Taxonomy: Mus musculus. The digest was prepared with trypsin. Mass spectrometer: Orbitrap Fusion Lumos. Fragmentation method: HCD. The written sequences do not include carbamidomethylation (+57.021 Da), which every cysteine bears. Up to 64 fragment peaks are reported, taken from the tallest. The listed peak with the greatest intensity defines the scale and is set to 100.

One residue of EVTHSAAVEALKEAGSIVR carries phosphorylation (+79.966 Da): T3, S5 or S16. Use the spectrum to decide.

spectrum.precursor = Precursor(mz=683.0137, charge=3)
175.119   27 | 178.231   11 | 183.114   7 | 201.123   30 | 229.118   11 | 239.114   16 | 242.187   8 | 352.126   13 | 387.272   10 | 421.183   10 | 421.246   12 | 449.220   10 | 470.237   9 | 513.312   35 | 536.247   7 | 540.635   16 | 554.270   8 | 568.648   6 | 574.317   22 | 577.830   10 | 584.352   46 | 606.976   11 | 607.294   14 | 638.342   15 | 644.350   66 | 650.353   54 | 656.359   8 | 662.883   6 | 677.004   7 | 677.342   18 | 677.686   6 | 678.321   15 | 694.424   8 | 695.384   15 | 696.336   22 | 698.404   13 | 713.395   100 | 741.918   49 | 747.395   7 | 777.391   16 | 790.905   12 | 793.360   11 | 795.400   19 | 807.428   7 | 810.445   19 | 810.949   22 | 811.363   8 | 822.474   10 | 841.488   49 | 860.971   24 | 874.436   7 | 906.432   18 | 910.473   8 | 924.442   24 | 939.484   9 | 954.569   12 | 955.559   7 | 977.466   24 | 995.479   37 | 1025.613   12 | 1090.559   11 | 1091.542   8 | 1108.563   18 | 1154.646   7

b7+ at 696.336, b9+ at 924.442 and b10+ at 995.479 can be explained by S16 but not by S5. ion(s): b7+ at 696.336, b9+ at 924.442 and b10+ at 995.479 | fits: S16 | does not fit: T3. site: S16 | peptide: EVTHSAAVEALKEAGS(+79.97)IVR.

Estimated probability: 0.99
Identified fragments:
| m/z | ion |
|---|---|
| 175.119 | y1+ +R |
| 387.272 | y3+ +IV |
| 554.270 | y4+ +S(+79.97) |
| 470.237 | y8++ |
| 790.905 | y15++ |
| 606.976 | y17+++ +TH |
| 229.118 | b2+ +EV |
| 696.336 | b7+ |
| 795.400 | b8+ +V |
| 924.442 | b9+ +E |
| 995.479 | b10+ +A |
| 1108.563 | b11+ +L |
| 513.312 | y5-H3PO4+ |
| 584.352 | y6-H3PO4+ |
| 713.395 | y7-H3PO4+ |
| 793.360 | y7-H2O+ |
| 841.488 | y8-H3PO4+ |
| 421.246 | y8-H3PO4++ |
| 954.569 | y9-H3PO4+ |
| 1025.613 | y10-H3PO4+ |
| 1154.646 | y11-H3PO4+ |
| 577.830 | y11-H3PO4++ |
| 662.883 | y13-H3PO4++ |
| 698.404 | y14-H3PO4++ |
| 741.918 | y15-H3PO4++ |
| 810.445 | y16-H3PO4++ |
| 860.971 | y17-H3PO4++ |
| 536.247 | b5-H2O+ |
| 678.321 | b7-H2O+ |
| 777.391 | b8-H2O+ |
| 906.432 | b9-H2O+ |
| 977.466 | b10-H2O+ |
| 1090.559 | b11-H2O+ |
| 201.123 | a2+ |
| 650.353 | p-H3PO4+++ |
| 677.004 | p-H2O+++ |
| 677.342 | p-NH3+++ |
| 239.114 | TH internal |
| 242.187 | LK internal |
| 810.949 | y16-H3PO4++ iso1 |